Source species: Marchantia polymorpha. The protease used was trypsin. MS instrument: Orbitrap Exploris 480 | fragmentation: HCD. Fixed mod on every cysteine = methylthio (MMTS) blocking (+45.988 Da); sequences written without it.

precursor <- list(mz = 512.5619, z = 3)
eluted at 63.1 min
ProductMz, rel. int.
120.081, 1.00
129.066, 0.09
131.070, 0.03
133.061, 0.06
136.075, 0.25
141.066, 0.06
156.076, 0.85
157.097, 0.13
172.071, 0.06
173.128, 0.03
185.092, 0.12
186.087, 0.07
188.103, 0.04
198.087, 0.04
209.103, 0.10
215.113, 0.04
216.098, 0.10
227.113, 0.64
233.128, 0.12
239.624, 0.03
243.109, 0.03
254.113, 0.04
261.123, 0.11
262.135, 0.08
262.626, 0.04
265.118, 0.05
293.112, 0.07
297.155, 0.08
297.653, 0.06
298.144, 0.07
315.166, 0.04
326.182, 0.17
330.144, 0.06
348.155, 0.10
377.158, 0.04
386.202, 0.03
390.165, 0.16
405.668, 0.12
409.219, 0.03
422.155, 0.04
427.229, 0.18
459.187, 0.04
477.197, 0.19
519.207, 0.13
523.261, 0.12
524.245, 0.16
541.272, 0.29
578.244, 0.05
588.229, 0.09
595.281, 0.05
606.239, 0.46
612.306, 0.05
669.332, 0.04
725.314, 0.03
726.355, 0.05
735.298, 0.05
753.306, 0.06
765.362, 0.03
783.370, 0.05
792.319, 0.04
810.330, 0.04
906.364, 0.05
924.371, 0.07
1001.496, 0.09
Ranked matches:
#1 SPYEEFGGGANTVAH (0.99)
Modified residues: none
Monoisotopic mass: 1534.6688 Da
Mass error: -3.2 ppm
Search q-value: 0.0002
From protein: Uncharacterized protein (AXG93_3102s1480, A0A176W9S1)
Location: 155-169
Taxon: Marchantia polymorpha
Neutral mass: 1534.664 Da
Peak identities: imm(F) = 120.081, int(GA) = 129.066, imm(Y) = 136.075, y1 = 156.076, a2 = 157.097, int(GGG) = 172.071, b2 = 185.092, int(AN) = 186.087, int(NT-CO) = 188.103, int(NT-H2O) = 198.087, y2-H2O = 209.103, int(NT) = 216.098, y2 = 227.113, int(PY-CO) = 233.128, int(GAN) = 243.109, int(PY) = 261.123, y5-H2O(2+) = 262.135, y5-NH3(2+) = 262.626, int(YE-CO) = 265.118, int(YE) = 293.112, int(NTV-H2O) = 297.155, y6-H2O(2+) = 297.653, y6-NH3(2+) = 298.144, int(NTV) = 315.166, y3 = 326.182, b3-H2O = 330.144, b3 = 348.155, int(ANTV) = 386.202, int(PYE) = 390.165, y4-H2O = 409.219, int(YEE) = 422.155, y4 = 427.229, b4-H2O = 459.187, b4 = 477.197, int(PYEE) = 519.207, y5-H2O = 523.261, y5-NH3 = 524.245, y5 = 541.272, a5 = 578.244, b5-H2O = 588.229, y6-NH3 = 595.281, b5 = 606.239, y6 = 612.306, y7 = 669.332, a6 = 725.314, y8 = 726.355, b6-H2O = 735.298, b6 = 753.306, y9-H2O = 765.362, y9 = 783.370, b7-H2O = 792.319, b7 = 810.330, b9-H2O = 906.364, b9 = 924.371